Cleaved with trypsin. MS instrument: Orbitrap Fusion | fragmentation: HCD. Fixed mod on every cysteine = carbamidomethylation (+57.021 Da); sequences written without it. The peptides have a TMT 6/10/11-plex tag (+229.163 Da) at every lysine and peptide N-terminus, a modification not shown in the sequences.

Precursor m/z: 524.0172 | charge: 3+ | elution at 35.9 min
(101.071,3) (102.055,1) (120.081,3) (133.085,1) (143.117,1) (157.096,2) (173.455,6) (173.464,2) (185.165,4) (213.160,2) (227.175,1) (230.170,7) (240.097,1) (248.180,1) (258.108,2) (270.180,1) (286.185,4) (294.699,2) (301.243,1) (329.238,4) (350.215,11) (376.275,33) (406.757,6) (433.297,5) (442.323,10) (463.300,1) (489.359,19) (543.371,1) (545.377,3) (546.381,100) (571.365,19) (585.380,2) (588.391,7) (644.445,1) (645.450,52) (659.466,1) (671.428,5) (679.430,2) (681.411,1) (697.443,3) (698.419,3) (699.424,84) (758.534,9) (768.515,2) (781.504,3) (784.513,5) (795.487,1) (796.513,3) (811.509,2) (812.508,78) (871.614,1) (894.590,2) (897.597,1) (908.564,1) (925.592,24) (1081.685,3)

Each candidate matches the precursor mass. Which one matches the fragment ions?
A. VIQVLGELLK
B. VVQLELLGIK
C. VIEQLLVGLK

The answer is C, VIEQLLVGLK.

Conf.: near certain
Interpreted peaks: {"101.071": "Imm-Q", "102.055": "Imm-E", "157.096": "internal-VG", "185.165": "internal-LV-CO", "213.160": "internal-LV", "227.175": "internal-LL", "230.170": "intact tag", "240.097": "internal-EQ-H2O", "258.108": "internal-EQ", "270.180": "internal-LVG", "301.243": "a1", "329.238": "b1", "376.275": "y1", "442.323": "b2", "489.359": "y2", "543.371": "a3", "546.381": "y3", "571.365": "b3", "645.450": "y4", "671.428": "a4", "681.411": "b4-H2O", "699.424": "b4", "758.534": "y5", "784.513": "a5", "795.487": "b5-NH3", "812.508": "b5", "871.614": "y6", "897.597": "a6", "908.564": "b6-NH3", "925.592": "b6", "1081.685": "b8"}